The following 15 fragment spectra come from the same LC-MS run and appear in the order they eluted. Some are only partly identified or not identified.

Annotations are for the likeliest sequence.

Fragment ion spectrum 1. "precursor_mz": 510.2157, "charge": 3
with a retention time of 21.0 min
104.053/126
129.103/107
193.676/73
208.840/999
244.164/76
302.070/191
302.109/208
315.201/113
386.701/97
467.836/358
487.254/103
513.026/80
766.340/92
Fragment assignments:
244.164	y2 +PK
315.201	y3 +A
487.254	y5 +GD
129.103	y1-H2O
104.053	Imm-M
Top candidate: HDEQMAGSGEGDAPK
Conf.: tentative

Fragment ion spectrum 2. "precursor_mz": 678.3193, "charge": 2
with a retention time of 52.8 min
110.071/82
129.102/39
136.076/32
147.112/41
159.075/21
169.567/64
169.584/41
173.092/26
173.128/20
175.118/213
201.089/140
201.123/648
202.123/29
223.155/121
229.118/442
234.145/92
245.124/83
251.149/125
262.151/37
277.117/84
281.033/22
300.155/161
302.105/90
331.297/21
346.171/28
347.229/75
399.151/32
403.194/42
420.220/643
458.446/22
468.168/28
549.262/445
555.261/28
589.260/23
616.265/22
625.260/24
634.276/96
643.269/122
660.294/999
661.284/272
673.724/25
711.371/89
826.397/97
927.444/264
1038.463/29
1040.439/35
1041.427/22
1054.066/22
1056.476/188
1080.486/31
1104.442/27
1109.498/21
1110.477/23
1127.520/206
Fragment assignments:
147.112	y1 +K
234.145	y2 +S
347.229	y3 +L
711.371	y6 +NSY
826.397	y7 +D
927.444	y8 +T
1056.476	y9 +E
1127.520	y10 +A
229.118	b2 +DL
300.155	b3 +A
129.102	y1-H2O
1038.463	y9-H2O
1109.498	y10-H2O
555.261	y10-H2O(2+)
201.123	a2
136.076	Imm-Y
Top candidate: DLAETDNSYLSK
Conf.: firm
Formula: C57H90N14O24
Backbone bonds with an ion: 8 of 11
Order taken from the database: D1-L2, N7-Y9

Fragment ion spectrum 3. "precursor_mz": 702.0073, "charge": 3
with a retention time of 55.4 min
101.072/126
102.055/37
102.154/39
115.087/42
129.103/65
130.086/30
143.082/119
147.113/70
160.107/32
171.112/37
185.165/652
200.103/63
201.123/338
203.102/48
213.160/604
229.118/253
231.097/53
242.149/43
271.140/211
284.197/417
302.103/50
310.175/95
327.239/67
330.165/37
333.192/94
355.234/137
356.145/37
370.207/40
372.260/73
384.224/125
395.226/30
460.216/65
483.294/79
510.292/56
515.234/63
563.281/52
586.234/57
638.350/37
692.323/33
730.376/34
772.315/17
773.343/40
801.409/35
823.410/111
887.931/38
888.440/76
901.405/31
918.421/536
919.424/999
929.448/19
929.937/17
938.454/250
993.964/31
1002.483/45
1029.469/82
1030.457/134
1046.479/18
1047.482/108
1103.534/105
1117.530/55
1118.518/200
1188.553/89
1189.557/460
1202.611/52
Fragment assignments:
147.113	y1 +K
310.175	y2 +Y
510.292	y4 +SI
638.350	y5 +Q
801.409	y6 +Y
888.440	y7 +S
1002.483	y8 +N
1103.534	y9 +T
1202.611	y10 +V
730.376	y12(2+) +EK
823.410	y14(2+) +GE
887.931	y15(2+) +E
938.454	y16(2+) +T
229.118	b2 +VE
330.165	b3 +T
129.103	y1-H2O
130.086	y1-NH3
929.448	y16-H2O(2+)
929.937	y16-NH3(2+)
993.964	y17-H2O(2+)
201.123	a2
101.072	Imm-Q
102.055	Imm-E
Top candidate: VETEGEEKVTNSYQSIYK
Conf.: firm
Formula: C91H142N22O35
Backbone bonds with an ion: 13 of 17
Order taken from the database: V1-E2, G5-E6, E7-K8, S15-I16
Likely co-fragmented peptide: LVAAQPEETEWK (2+, m/z 700.86): b2 213.160, b3 284.197, y2 333.192, b4 355.234, b5 483.294, y4 563.281, y5 692.323, y7 918.421, y8 1046.479, y10 1188.553

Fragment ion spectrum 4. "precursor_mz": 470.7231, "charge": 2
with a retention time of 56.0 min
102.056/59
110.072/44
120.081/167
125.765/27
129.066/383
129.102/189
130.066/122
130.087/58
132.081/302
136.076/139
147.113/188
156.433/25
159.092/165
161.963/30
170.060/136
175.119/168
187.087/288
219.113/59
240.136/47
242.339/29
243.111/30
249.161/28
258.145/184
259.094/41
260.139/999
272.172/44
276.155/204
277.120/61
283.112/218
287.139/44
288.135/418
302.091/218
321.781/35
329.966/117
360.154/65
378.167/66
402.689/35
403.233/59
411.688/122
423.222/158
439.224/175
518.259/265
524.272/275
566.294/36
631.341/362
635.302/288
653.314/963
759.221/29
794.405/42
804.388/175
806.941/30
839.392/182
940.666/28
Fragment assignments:
147.113	y1 +K
276.155	y2 +E
423.222	y3 +F
524.272	y4 +T
653.314	y5 +E
839.392	y6 +W
288.135	b2 +TW
129.102	y1-H2O
130.087	y1-NH3
258.145	y2-H2O
635.302	y5-H2O
411.688	y6-NH3(2+)
260.139	a2
277.120	internal FE
360.154	internal ETF-H2O
378.167	internal ETF
102.056	Imm-E
120.081	Imm-F
159.092	Imm-W
Top candidate: TWETFEK
Conf.: firm
Formula: C44H61N9O14
Backbone bonds with an ion: 6 of 6
Order taken from the database: none

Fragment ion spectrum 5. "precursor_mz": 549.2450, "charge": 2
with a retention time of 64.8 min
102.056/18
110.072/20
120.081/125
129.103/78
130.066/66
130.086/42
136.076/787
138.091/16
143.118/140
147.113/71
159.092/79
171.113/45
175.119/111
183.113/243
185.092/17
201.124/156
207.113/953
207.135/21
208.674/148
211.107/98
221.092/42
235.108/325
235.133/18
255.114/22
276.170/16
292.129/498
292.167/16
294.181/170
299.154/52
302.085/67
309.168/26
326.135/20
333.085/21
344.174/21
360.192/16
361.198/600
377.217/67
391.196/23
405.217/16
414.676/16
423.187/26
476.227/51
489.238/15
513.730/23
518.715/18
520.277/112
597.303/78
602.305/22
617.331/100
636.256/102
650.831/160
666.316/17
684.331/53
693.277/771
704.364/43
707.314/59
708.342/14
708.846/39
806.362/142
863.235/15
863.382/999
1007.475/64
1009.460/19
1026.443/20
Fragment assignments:
175.119	y1 +R
361.198	y2 +W
476.227	y3 +D
636.256	y4 +C[+57.0215]
693.277	y5 +G
806.362	y6 +L
863.382	y7 +G
1026.443	y8 +Y
513.730	y8(2+)
235.108	b2 +AY
292.129	b3 +G
405.217	b4 +L
344.174	y2-NH3
423.187	y7-H2O(2+)
207.113	a2
377.217	a4
143.118	internal GL-CO
171.113	internal GL
221.092	internal YG
333.085	internal GC[+57.0215]D
391.196	internal YGLG
136.076	Imm-Y
159.092	Imm-W
Top candidate: AYGLGC[+57.0215]DWR
Conf.: firm
Formula: C48H68N14O14S
Backbone bonds with an ion: 8 of 8
Order taken from the database: none

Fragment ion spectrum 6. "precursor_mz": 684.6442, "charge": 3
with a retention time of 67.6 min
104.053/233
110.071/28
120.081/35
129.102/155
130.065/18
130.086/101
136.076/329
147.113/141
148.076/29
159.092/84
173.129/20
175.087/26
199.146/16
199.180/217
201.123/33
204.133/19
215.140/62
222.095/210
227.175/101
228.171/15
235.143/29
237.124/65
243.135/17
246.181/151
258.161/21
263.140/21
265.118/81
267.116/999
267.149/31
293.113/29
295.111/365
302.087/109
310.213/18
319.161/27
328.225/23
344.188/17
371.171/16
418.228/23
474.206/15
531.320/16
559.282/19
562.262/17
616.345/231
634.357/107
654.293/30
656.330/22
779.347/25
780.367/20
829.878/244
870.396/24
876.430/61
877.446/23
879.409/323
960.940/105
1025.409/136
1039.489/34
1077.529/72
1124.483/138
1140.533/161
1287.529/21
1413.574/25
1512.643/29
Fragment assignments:
147.113	y1 +K
246.181	y2 +V
173.129	y3(2+) +V
779.347	y12(2+)
829.878	y13(2+) +T
879.409	y14(2+) +V
960.940	y15(2+) +Y
295.111	b2 +MY
129.102	y1-H2O
130.086	y1-NH3
228.171	y2-H2O
328.225	y3-NH3
870.396	y14-H2O(2+)
267.116	a2
201.123	internal VT
235.143	internal YV-CO
263.140	internal YV
265.118	internal YE-CO
293.113	internal YE
104.053	Imm-M
136.076	Imm-Y
159.092	Imm-W
Top candidate: MYVTM[+15.9949]DRYENDWSVVK
Conf.: fair
Not ruled out: MYVTMDRYENDW[+15.9949]SVVK - speculative
The doubt is over which residue is modified.

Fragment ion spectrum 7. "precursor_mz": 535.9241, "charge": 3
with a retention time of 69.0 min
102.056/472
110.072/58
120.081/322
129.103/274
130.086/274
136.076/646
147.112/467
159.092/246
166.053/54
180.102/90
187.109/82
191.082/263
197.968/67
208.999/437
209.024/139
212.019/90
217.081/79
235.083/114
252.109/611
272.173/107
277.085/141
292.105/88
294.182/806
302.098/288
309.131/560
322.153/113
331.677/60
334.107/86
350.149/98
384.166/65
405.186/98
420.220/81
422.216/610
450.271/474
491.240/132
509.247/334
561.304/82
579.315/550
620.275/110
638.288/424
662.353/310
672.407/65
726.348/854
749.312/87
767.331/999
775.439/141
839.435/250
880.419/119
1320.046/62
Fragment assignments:
147.112	y1 +K
294.182	y2 +F
450.271	y4 +GV
579.315	y5 +E
726.348	y6 +M[+15.9949]
839.435	y7 +L
420.220	y7(2+)
252.109	b2 +NH
309.131	b3 +G
422.216	b4 +I
509.247	b5 +S
638.288	b6 +E
767.331	b7 +E
384.166	b7(2+)
880.419	b8 +L
129.103	y1-H2O
130.086	y1-NH3
561.304	y5-H2O
662.353	y6-CH4SO
775.439	y7-CH4SO
235.083	b2-NH3
292.105	b3-NH3
405.186	b4-NH3
491.240	b5-H2O
620.275	b6-H2O
749.312	b7-H2O
217.081	internal SE
277.085	internal M[+15.9949]E
334.107	internal M[+15.9949]EG
102.056	Imm-E
110.072	Imm-H
120.081	Imm-F
Top candidate: NHGISEELM[+15.9949]EGVFK
Conf.: firm
Formula: C69H108N18O24S
Backbone bonds with an ion: 11 of 13
Order taken from the database: N1-H2, G11-V12

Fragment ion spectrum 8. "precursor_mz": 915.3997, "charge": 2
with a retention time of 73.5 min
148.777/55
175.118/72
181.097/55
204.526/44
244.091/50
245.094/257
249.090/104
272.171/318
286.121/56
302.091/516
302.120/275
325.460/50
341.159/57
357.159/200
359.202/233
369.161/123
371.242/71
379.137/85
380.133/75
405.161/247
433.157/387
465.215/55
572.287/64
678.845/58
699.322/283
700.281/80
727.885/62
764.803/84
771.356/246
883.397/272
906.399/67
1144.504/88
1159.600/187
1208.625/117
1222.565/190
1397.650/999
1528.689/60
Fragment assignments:
175.118	y1 +R
272.171	y2 +P
371.242	y3 +V
1144.504	y9
1397.650	y12 +PGV
699.322	y12(2+)
1528.689	y13 +M
245.094	b2 +M[+15.9949]P
302.120	b3 +G
433.157	b4 +M
181.097	b2-CH4SO
369.161	b4-CH4SO
405.161	a4
883.397	p-CH4SO(2+)
906.399	p-H2O(2+)
286.121	internal PGM
Top candidate: M[+15.9949]PGMPGVDNDNWEVPR
Conf.: good
Formula: C77H116N22O26S2
Backbone bonds with an ion: 7 of 15
Order taken from the database: M1-P2, P5-V7, D8-E13

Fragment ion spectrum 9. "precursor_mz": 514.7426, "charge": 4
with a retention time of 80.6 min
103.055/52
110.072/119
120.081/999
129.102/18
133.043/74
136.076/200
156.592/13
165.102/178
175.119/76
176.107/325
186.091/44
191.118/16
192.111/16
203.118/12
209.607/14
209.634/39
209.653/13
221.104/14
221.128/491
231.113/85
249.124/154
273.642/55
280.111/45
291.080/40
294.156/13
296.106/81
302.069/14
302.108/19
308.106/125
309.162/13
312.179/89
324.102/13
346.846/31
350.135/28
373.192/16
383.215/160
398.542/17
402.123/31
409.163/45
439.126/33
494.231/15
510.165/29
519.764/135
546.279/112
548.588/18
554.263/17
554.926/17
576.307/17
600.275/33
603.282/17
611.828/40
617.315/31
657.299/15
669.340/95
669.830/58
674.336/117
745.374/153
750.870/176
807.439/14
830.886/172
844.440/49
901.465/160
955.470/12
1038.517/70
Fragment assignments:
175.119	y1 +R
312.179	y2 +H
156.592	y2(2+)
383.215	y3 +A
192.111	y3(2+)
546.279	y4 +Y
273.642	y4(2+)
617.315	y5 +A
309.162	y5(2+)
674.336	y6 +G
745.374	y7 +A
373.192	y7(2+)
844.440	y8 +V
901.465	y9 +G
1038.517	y10 +H
519.764	y10(2+)
346.846	y10(3+)
576.307	y11(2+) +L
611.828	y12(2+) +A
669.340	y13(2+) +D
750.870	y14(2+) +Y
830.886	y15(2+) +C[+57.0215]
554.263	y15(3+)
603.282	y16(3+) +F
249.124	b2 +FT
231.113	b2-H2O
221.128	a2
280.111	internal FC[+57.0215]-CO
294.156	internal HGV
296.106	internal C[+57.0215]Y-CO
308.106	internal FC[+57.0215]
324.102	internal C[+57.0215]Y
350.135	internal YDA
439.126	internal C[+57.0215]YD
510.165	internal C[+57.0215]YDA
110.072	Imm-H
120.081	Imm-F
133.043	Imm-C(cam)
136.076	Imm-Y
Top candidate: FTFC[+57.0215]YDALHGVAGAYAHR
Conf.: firm
Formula: C94H130N26O25S
Backbone bonds with an ion: 16 of 17
Order taken from the database: F1-T2

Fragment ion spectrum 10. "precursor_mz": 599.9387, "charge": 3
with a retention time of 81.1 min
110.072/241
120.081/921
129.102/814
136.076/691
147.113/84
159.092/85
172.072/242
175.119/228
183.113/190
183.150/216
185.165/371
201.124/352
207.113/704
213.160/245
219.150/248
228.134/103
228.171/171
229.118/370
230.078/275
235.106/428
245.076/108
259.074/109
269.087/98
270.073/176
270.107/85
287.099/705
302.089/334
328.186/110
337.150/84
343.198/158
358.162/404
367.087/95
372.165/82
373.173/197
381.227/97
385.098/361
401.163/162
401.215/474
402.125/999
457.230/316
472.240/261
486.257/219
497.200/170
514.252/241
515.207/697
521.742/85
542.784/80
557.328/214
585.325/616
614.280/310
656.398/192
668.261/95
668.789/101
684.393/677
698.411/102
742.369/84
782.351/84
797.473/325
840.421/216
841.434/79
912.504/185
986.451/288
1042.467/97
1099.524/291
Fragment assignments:
175.119	y1 +R
401.215	y3 +PE
742.369	y6 +FGH
1042.467	y9 +GNE
521.742	y9(2+)
668.789	y11(2+) +FM[+15.9949]
782.351	y13(2+) +LN
235.106	b2 +AY
207.113	a2
110.072	Imm-H
120.081	Imm-F
136.076	Imm-Y
Top candidate: AYLNFM[+15.9949]GNEFGHPER
Conf.: good
Formula: C80H112N22O24S
Backbone bonds with an ion: 6 of 14
Order taken from the database: A1-Y2, L3-N4, F5-M6, G7-E9, F10-H12, P13-E14

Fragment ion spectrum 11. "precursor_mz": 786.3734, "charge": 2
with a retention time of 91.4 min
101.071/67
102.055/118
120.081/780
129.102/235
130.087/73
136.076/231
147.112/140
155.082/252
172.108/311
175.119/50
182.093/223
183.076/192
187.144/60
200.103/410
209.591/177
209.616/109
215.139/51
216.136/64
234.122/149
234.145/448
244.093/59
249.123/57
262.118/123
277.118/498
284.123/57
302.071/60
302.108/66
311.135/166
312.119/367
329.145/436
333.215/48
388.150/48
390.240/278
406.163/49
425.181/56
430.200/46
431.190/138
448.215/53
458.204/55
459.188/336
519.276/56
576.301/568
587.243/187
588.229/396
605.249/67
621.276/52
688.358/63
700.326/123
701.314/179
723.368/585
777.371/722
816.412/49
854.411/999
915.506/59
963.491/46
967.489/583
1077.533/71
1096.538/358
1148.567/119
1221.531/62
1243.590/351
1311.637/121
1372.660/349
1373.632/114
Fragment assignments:
147.112	y1 +K
234.145	y2 +S
333.215	y3 +V
390.240	y4 +G
519.276	y5 +E
576.301	y6 +G
723.368	y7 +F
854.411	y8 +M
967.489	y9 +I
1096.538	y10 +E
1243.590	y11 +F
1372.660	y12 +E
200.103	b2 +QA
329.145	b3 +E
605.249	b5 +FE
129.102	y1-H2O
130.087	y1-NH3
216.136	y2-H2O
182.093	b2-H2O
183.076	b2-NH3
311.135	b3-H2O
312.119	b3-NH3
458.204	b4-H2O
459.188	b4-NH3
587.243	b5-H2O
588.229	b5-NH3
700.326	b6-H2O
701.314	b6-NH3
1221.531	b11-H2O
101.071	a1
172.108	a2
777.371	p-H2O(2+)
244.093	internal GEG
249.123	internal EF-CO
277.118	internal EF
388.150	internal EFE-H2O
406.163	internal EFE
102.055	Imm-E
120.081	Imm-F
Top candidate: QAEFEIMFGEGVSK
Conf.: firm
Formula: C70H106N16O23S
Backbone bonds with an ion: 12 of 13
Order taken from the database: Q1-A2
Likely co-fragmented peptide: NFYANFQVDEIGR (2+, m/z 786.88): y1 175.119, b2 262.118, b3 425.181, y6 688.358, y8 963.491, y9 1077.533, y10 1148.567, y11 1311.637

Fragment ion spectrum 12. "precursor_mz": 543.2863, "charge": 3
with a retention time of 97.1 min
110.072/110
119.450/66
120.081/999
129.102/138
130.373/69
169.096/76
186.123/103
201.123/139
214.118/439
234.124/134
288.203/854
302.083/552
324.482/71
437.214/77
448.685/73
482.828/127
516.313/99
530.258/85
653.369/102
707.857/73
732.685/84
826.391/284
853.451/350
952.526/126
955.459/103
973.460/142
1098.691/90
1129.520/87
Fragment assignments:
288.203	y2 +LR
516.313	y4 +ID
653.369	y5 +H
853.451	y7 +EA
952.526	y8 +V
214.118	b2 +VN
186.123	a2
201.123	internal SL
437.214	internal VEAH
110.072	Imm-H
120.081	Imm-F
Top candidate: VNFDSLVEAHIDLR
Conf.: good
Formula: C72H114N20O23
Backbone bonds with an ion: 6 of 13
Order taken from the database: V1-N2, F3-L6, E8-A9, I11-D12, L13-R14

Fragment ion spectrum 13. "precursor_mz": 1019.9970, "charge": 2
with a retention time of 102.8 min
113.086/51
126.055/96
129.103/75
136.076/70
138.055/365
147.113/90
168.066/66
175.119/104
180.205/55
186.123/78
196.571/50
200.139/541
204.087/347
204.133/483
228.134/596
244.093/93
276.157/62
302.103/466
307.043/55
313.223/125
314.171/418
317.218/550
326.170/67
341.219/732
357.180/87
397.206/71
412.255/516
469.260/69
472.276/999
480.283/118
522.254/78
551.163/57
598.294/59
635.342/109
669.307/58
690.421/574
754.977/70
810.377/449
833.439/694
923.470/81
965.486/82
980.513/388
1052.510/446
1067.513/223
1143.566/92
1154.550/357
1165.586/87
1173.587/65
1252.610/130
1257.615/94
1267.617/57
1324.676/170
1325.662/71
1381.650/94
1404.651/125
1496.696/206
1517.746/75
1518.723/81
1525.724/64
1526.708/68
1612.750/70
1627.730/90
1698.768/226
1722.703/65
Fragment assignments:
147.113	y1 +K
204.133	y2 +G
317.218	y3 +L
480.283	y4 +Y
690.421	y6 +PL
965.486	y8 +C[+57.0215]D
1052.510	y9 +S
1165.586	y10 +L
1252.610	y11 +S
1381.650	y12 +E
1496.696	y13 +D
1627.730	y14 +M
1698.768	y15 +A
228.134	b2 +NL
341.219	b3 +L
412.255	b4 +A
129.103	y1-H2O
186.123	y2-H2O
200.139	a2
313.223	a3
326.170	internal DPL
136.076	Imm-Y
Top candidate: NLLAMDESLSC[+57.0215]DPLYLGK
Conf.: firm
Formula: C88H143N21O30S2
Backbone bonds with an ion: 14 of 17
Order taken from the database: N1-L2, C11-D12, P13-L14

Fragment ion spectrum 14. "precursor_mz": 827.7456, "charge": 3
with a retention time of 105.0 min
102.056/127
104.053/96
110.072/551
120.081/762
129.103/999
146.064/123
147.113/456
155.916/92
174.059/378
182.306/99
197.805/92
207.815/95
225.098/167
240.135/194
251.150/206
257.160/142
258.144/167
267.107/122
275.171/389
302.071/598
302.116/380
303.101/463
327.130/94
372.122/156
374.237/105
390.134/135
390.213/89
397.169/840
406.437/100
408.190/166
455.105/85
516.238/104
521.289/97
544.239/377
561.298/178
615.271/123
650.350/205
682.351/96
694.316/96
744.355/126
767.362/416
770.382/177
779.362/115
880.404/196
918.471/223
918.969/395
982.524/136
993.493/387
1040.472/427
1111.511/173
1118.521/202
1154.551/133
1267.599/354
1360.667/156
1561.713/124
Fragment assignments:
147.113	y1 +K
275.171	y2 +Q
374.237	y3 +V
650.350	y5 +EF
880.404	y7 +DD
993.493	y8 +L
561.298	y9(2+) +K
682.351	y11(2+) +LE
918.471	y15(2+)
982.524	y16(2+) +K
174.059	b1 +[+42.0106]-M
303.101	b2 +E
390.134	b3 +S
1118.521	b9
1360.667	b11 +LE
129.103	y1-H2O
257.160	y2-H2O
258.144	y2-NH3
372.122	b3-H2O
146.064	a1
102.056	Imm-E
104.053	Imm-M
120.081	Imm-F
918.969	y15(2+) isotope
Top candidate: [+42.0106]-MESQKPIFDLEKLDDEFVQK
Conf.: firm
Formula: C111H173N25O37S
Backbone bonds with an ion: 13 of 19
Order taken from the database: P6-D9, L10-E11, E16-F17

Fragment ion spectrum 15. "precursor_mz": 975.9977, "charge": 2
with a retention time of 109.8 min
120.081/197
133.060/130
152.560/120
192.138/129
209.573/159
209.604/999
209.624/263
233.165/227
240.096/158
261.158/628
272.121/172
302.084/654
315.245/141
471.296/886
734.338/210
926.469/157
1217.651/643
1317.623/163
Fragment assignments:
471.296	y5
1217.651	y11
261.158	b2 +FL
734.338	b6
926.469	b8-H2O
233.165	a2
120.081	Imm-F
Top candidate: FLEQDTPLM[+15.9949]IFEPLGGK
Conf.: tentative

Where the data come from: Sample source (organism): Arabidopsis thaliana. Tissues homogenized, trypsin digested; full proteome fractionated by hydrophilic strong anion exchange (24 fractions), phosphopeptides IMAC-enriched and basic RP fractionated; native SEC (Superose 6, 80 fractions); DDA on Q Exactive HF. The sample: strain: Columbia-0; genotype: wild type. Digestion enzyme: trypsin. Measured on Q Exactive HF (HCD).